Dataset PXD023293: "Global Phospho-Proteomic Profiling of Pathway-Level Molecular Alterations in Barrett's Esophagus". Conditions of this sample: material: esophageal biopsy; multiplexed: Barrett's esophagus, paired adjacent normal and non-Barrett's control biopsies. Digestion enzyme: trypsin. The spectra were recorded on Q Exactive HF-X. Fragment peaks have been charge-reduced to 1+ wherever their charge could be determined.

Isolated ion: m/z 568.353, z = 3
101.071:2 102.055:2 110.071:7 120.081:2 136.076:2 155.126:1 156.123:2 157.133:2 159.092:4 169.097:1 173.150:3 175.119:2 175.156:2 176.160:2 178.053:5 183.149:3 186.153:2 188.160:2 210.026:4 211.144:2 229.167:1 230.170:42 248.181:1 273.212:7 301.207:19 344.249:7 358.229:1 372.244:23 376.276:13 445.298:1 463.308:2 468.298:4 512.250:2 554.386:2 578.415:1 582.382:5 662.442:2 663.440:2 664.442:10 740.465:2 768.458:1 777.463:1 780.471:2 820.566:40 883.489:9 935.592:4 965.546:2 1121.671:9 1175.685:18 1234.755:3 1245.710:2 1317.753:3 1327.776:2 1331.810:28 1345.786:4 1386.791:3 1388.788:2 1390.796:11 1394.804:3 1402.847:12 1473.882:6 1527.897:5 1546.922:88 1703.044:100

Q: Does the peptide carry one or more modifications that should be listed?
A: Yes, modified as follows: a TMT 6/10/11-plex tag on the N-terminus, a TMT 6/10/11-plex tag on K8 and a TMT 6/10/11-plex tag on K9.

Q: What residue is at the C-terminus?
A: Residue: lysine (K).

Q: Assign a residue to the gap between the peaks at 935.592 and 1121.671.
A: That is a gap of 186.079, so it matches tryptophan (W) (residue mass 186.079).

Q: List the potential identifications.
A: {"(+229.16)-AAPLWDSK(+229.16)K(+229.16)": "95%"}

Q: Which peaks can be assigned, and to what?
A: 1703.044 is precursor, 230.170 is tag ion, 820.566 is y3, 1331.810 is y7, 372.244 is b2, 301.207 is b1, 376.276 is y1, 1402.847 is y8, 883.489 is b6, 1121.671 is y5, 344.249 is a2, 273.212 is a1, 582.382 is b4, 159.092 is imm. W, 468.298 is y4(2+), 935.592 is y4, 1234.755 is y6, 554.386 is a4, 1327.776 is b8, 740.465 is a5, 512.250 is int PLWD, 768.458 is b5

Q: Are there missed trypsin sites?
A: 1 (after K8).

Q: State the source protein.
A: 5'-AMP-activated protein kinase subunit gamma-1 (PRKAG1, P54619), residues 71 to 79 (shared; other genes: 1).